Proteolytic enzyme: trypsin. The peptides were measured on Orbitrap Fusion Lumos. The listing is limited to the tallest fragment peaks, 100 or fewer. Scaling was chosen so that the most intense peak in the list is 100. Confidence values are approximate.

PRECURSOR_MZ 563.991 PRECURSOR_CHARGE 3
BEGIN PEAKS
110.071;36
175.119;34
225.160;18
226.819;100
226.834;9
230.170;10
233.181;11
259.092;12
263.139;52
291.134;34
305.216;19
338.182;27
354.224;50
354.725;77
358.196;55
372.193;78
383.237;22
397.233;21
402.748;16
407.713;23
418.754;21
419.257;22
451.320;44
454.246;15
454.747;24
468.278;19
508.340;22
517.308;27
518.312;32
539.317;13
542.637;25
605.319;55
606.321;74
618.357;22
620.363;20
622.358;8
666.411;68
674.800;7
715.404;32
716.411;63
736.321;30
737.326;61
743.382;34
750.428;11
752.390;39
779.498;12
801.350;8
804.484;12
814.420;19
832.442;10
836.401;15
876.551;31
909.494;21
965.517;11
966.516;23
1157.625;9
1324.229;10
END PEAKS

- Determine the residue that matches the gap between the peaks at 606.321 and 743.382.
  The two peaks differ by 137.061; this matches histidine (H), residue mass 137.059.

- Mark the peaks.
    110.071 immonium H
  305.216 intact tag
  372.193 b3^2+
  407.713 b4^2+
  451.320 y1
  606.321 b2
  666.411 y3
  743.382 b3
  779.498 y4
  814.420 b4
  876.551 y5

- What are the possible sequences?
    (+304.21)-WDHAPISQK(+304.21) - 99%

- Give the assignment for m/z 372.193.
  The peak at m/z 372.193 belongs to b3^2+, i.e. the first 3 residues (WDH), charge 2+.